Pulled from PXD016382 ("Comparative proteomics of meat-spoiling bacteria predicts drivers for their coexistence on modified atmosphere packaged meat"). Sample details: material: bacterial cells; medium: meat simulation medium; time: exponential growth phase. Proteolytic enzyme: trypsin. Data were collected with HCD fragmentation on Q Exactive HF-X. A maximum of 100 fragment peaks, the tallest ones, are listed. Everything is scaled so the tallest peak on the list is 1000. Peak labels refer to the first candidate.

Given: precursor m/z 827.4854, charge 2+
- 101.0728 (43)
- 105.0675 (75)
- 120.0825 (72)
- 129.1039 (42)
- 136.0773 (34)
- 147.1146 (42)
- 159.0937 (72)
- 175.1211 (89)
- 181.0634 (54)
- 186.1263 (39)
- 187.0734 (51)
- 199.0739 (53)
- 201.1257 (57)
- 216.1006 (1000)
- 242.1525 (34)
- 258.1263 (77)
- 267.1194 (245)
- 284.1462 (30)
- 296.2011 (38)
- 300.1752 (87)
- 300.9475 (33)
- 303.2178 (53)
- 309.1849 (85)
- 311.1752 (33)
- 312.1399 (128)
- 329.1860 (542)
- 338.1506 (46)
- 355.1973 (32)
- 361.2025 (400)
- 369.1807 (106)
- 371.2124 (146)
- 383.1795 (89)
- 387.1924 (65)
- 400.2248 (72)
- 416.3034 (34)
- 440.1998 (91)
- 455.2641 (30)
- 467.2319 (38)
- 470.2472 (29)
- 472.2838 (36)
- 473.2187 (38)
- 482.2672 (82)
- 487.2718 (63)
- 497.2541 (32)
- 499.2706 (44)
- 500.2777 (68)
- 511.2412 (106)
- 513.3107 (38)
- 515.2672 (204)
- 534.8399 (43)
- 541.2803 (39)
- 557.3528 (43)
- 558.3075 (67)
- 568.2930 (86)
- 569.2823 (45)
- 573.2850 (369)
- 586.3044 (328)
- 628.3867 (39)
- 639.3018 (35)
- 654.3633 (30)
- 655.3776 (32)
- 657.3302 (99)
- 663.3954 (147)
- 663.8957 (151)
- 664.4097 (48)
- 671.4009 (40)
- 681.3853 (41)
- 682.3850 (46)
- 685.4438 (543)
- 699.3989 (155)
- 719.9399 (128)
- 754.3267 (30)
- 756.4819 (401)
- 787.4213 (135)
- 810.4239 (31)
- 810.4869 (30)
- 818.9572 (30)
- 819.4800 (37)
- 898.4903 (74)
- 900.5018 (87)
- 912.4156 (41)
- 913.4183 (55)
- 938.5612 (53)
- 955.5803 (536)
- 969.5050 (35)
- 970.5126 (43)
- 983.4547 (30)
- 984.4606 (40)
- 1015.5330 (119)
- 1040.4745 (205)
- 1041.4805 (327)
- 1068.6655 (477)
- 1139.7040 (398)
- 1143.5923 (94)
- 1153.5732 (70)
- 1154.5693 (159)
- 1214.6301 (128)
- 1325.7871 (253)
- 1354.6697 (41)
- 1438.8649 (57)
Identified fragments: 147.1146 = y1, 303.2178 = y2, 416.3034 = y3, 685.4438 = y6, 756.4819 = y7, 955.5803 = y9, 1068.6655 = y10, 534.8399 = y10 2+, 1139.7040 = y11, 1325.7871 = y12, 663.3954 = y12 2+, 1438.8649 = y13, 719.9399 = y13 2+, 216.1006 = b2, 329.1860 = b3, 515.2672 = b4, 586.3044 = b5, 898.4903 = b8, 129.1039 = y1-H2O, 810.4869 = y8-NH3, 938.5612 = y9-NH3, 199.0739 = b2-NH3, 311.1752 = b3-H2O, 497.2541 = b4-H2O, 568.2930 = b5-H2O, 569.2823 = b5-NH3, 681.3853 = b6-H2O, 810.4239 = b7-NH3, 487.2718 = a4, 558.3075 = a5, 242.1525 = internal-QI, 258.1263 = internal-WA, 300.1752 = internal-IW, 371.2124 = internal-IWA, 499.2706 = internal-QIWA, 101.0728 = Imm-Q, 159.0937 = Imm-W, 663.8957 = y12 2+ M+1
Rank 1: SQIWALQAAPTALRK
Confidence: 99%
Could also be: none
PTMs: none
Formula: C75H124N22O20
Bonds covered: 10 of 14
Measured neutral mass: 1652.956 Da
Likely also present: GEISLIGATTQDEYR (2+, m/z 826.92): 175.1211 = y1, 187.0734 = b2, 387.1924 = b4, 467.2319 = y3, 500.2777 = b5, 912.4156 = y7, 983.4547 = y8, 1040.4745 = y9